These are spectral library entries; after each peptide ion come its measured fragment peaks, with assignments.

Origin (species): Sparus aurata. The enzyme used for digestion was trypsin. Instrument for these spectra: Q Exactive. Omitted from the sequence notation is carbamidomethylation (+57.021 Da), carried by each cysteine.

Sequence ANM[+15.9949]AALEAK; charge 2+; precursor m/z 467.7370
70.066  83
72.082  34
74.061  90
84.045  58 (imm E-H2O)
84.082  265 (imm K-NH3)
86.097  267 (imm L/I)
87.056  50 (imm N)
88.040  43
89.072  56
99.056  36
101.108  38 (imm K)
102.056  138 (imm E)
120.048  80
127.051  32
129.103  436 (y(1)-H2O)
130.087  222 (y(1)-NH3)
131.082  32
141.066  312
147.113  440 (y(1))
152.035  40
155.082  38
157.134  45 (internal AL-CO)
158.093  125 (a(2))
169.061  389 (b(2)-NH3)
170.093  69
173.093  84 (internal EA-CO)
181.061  116
185.129  77 (internal AL)
186.088  554 (b(2))
191.085  62 (internal M[+15.9949]A-CO)
193.061  54
198.088  45
200.140  123 (y(2)-H2O)
201.088  103 (internal EA)
201.124  38 (y(2)-NH3)
218.150  999 (y(2))
219.080  102 (internal M[+15.9949]A)
224.103  68
226.119  32
241.130  43
243.134  74 (internal LE)
244.166  77
245.060  33
251.115  34
252.098  78
256.166  60 (internal AAL)
262.086  125 (internal NM[+15.9949])
267.110  32
269.125  65 (b(3)-CH4SO)
274.188  64
290.082  39
290.118  84 (internal M[+15.9949]AA)
295.141  111
296.163  29 (internal ALE-H2O)
299.071  34
314.172  98 (internal ALE)
316.097  213 (b(3)-NH3)
323.136  34
329.182  193 (y(3)-H2O)
333.123  229 (b(3))
343.198  240 (y(7)-CH4SO^2)
347.193  238 (y(3))
359.139  86
366.177  76
366.684  74 (y(7)-NH3^2)
375.198  127 (y(7)^2)
382.701  35
383.193  188
385.209  65 (internal AALE)
387.134  137 (b(4)-NH3)
391.706  111
394.172  129
400.221  51 (y(8)-CH4SO^2)
402.235  30
403.202  40 (internal M[+15.9949]AAL)
404.161  54 (b(4))
415.192  96
418.219  42
427.225  690
432.219  87 (y(8)^2)
435.739  94 (prec-CH4SO^2)
456.246  32
458.170  59 (b(5)-NH3)
460.278  288 (y(4))
486.268  40
507.256  59
527.319  28
531.315  538 (y(5))
532.245  36
559.286  56
591.317  47
602.352  626 (y(6))
612.336  38
623.282  75
636.300  127
672.368  40
685.389  240 (y(7)-CH4SO)
707.335  41
749.388  255 (y(7))
874.394  36
Confidence in the match: almost certain, 99%

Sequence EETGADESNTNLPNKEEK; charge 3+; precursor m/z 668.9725
144.331  151
147.112  289 (y(1))
159.076  222
167.055  257
167.081  97
171.076  115
187.070  118
187.107  216
189.086  91
195.076  190
196.452  182
212.102  116
213.086  149
215.138  301
216.098  100
217.082  112
225.042  249
226.042  85
231.097  454 (a(2))
239.094  313
241.081  378 (b(2)-H2O)
243.133  232
244.092  124 (internal GAD)
245.076  118
258.144  217 (y(2)-H2O)
259.091  154 (b(2))
276.155  230 (y(2))
282.896  245
285.009  190
289.114  94
299.061  123
311.099  92
324.118  200
340.197  121 (internal PNK)
342.129  171 (b(3)-H2O)
345.138  118 (internal TGAD)
355.069  274
355.124  122
357.066  151
358.159  164
359.027  901
361.025  754
381.138  395
399.150  291 (b(4)-H2O)
420.992  127
429.087  112
430.087  180
431.087  257
442.006  85
442.033  178
456.170  104
534.775  146
535.277  172
536.784  131 (y(9)^2)
543.150  85
544.272  183
558.705  87
573.210  84
598.281  153 (internal PNKEE)
637.319  213 (y(11)^2)
647.338  147 (y(5))
693.338  201
701.846  108 (y(12)^2)
716.795  116
725.301  317
735.004  91
744.384  999 (y(6))
747.399  114
750.349  120 (y(13)-H2O^2)
759.354  379 (y(13)^2)
774.832  105
775.335  109
785.788  173
785.857  184
792.362  103
794.872  154 (y(14)^2)
795.376  255 (y(14)^2 13C)
814.874  103 (y(15)-NH3^2)
823.385  279 (y(15)^2)
823.888  316 (y(15)^2 13C)
832.347  255
832.849  312
857.466  129 (y(7))
873.909  118 (y(16)^2)
874.411  231 (y(16)^2 13C)
887.863  147
896.863  125
972.514  125
1003.423  100
1069.542  270
1072.562  205 (y(9))
1077.342  98
1093.493  96
1301.993  96
1439.883  103
1647.571  91
1768.054  170
1768.266  113
1820.196  102
1930.640  117
Confidence in the match: almost certain, 99%

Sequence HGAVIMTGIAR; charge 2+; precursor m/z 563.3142
83.061  26
84.045  74
84.081  141
86.097  728 (imm L/I)
87.055  29
88.039  19
98.060  24
101.071  37
102.055  84
104.053  56 (imm M)
110.071  999 (imm H)
112.087  23 (imm R-NH3)
116.070  20
120.080  59
126.055  17
129.102  179
130.086  80
136.075  225
138.065  60
147.112  142
150.065  15
155.081  65
157.133  32
158.091  23 (y(1)-NH3)
167.092  77 (a(2))
169.133  20
173.091  129
173.128  34
175.118  144 (y(1))
183.075  79
183.112  17
185.164  21
190.052  22
195.087  404 (b(2))
201.086  121
201.122  47
209.102  16
228.133  26 (internal GAV)
229.117  38
229.128  26 (y(2)-NH3)
234.143  26
248.113  146 (b(3)-H2O)
249.097  21
249.159  28
254.159  28
256.091  22
262.138  101
265.117  25
266.123  213 (b(3))
268.164  38
274.102  33
290.680  20
296.159  21 (b(6)-H2O^2)
304.127  28
304.163  27
304.677  108
310.174  23
321.175  16
337.196  65 (a(4))
353.203  30
365.191  169 (b(4))
375.222  51
383.202  33
400.228  21
416.259  35 (y(4))
419.154  33
437.164  27
450.279  20 (a(5))
478.275  55 (b(5))
511.296  48
512.776  22
513.312  25
517.307  52 (y(5))
538.284  32
539.761  19
541.343  15
551.245  17
554.306  100 (prec-H2O^2)
556.278  17
557.765  23
608.348  25
623.329  48
648.346  138 (y(6))
657.826  15
694.374  16
695.376  19
696.351  96
761.429  210 (y(7))
767.385  22 (b(8))
788.360  18
793.367  33
811.377  141
860.497  150 (y(8))
919.460  16
924.457  35
931.533  181 (y(9))
981.464  31
988.554  394 (y(10))
990.573  24
1078.516  15
Confidence in the match: almost certain, 99%